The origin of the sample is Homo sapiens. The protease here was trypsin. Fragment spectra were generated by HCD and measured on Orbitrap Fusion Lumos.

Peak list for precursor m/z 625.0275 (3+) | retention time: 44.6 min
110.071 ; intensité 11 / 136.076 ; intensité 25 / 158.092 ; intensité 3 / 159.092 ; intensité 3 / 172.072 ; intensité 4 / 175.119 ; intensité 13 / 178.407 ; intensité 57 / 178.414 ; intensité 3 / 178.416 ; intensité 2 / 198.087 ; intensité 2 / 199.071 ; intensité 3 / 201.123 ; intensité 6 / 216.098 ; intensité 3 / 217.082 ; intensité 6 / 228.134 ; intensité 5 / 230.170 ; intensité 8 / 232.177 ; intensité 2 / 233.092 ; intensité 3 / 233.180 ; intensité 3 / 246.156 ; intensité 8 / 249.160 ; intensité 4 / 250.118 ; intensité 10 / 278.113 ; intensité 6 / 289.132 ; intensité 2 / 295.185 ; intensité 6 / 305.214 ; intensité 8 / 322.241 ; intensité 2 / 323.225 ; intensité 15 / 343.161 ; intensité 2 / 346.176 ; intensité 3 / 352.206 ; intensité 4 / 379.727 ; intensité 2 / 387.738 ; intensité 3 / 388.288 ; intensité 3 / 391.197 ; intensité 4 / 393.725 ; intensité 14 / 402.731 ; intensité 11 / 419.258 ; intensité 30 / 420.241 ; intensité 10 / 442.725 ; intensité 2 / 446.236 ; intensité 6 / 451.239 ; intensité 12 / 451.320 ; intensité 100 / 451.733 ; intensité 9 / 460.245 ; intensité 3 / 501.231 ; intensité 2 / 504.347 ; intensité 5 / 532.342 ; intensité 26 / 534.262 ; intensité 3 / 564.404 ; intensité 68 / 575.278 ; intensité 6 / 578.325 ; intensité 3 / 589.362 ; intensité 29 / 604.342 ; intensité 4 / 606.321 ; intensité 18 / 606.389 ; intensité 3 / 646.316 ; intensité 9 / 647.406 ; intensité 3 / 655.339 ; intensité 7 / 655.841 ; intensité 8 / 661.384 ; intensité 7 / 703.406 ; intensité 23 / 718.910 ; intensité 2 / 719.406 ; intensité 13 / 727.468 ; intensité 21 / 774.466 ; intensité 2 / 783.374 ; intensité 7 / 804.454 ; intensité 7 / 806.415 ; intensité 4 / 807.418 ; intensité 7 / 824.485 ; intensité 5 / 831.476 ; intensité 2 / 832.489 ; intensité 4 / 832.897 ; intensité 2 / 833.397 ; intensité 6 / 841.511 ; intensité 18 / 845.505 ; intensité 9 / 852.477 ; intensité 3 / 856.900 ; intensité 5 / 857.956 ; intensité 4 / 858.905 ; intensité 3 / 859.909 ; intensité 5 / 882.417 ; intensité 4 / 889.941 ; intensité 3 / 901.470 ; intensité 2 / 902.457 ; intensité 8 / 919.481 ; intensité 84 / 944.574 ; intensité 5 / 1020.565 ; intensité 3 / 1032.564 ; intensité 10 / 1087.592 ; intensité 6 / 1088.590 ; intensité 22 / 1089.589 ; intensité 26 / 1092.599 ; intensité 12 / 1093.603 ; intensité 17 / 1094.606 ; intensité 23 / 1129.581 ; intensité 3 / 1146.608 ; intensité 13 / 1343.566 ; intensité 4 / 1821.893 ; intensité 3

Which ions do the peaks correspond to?
y1 at 451.320, y2 at 564.404, y3 at 727.468, y4 at 841.511, b1 at 419.258, b2 at 532.342, b3 at 589.362, b4 at 703.406, b5 at 804.454, b6 at 919.481, b7 at 1032.564, b8 at 1146.608, y4-NH3 at 824.485, y10-H2O^2 at 718.910, y10-NH3^2 at 719.406, b6-H2O at 901.470, b6-NH3 at 902.457, b8-NH3 at 1129.581, a2 at 504.347, internal-GN at 172.072, internal-NT-H2O at 198.087, internal-TD-H2O at 199.071, internal-NT at 216.098, internal-TD at 217.082, internal-IN at 228.134, internal-NY-CO at 250.118, internal-NY at 278.113, internal-DIN at 343.161, internal-INY at 391.197, imm. Y at 136.076, cleaved tag at 305.214

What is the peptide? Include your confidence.
(+304.21)-NLGNTDINYIK(+304.21)
Conf.: 99%
Other contenders: n/a

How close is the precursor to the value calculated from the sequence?
Referenced to the computed m/z of 625.0273, the error is +0.2 ppm.

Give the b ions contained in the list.
b1, b2, b3, b4, b5, b6, b7 and b8.

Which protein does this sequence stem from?
Ubiquitin carboxyl-terminal hydrolase 15 (USP15, Q9Y4E8), residues 718 to 728.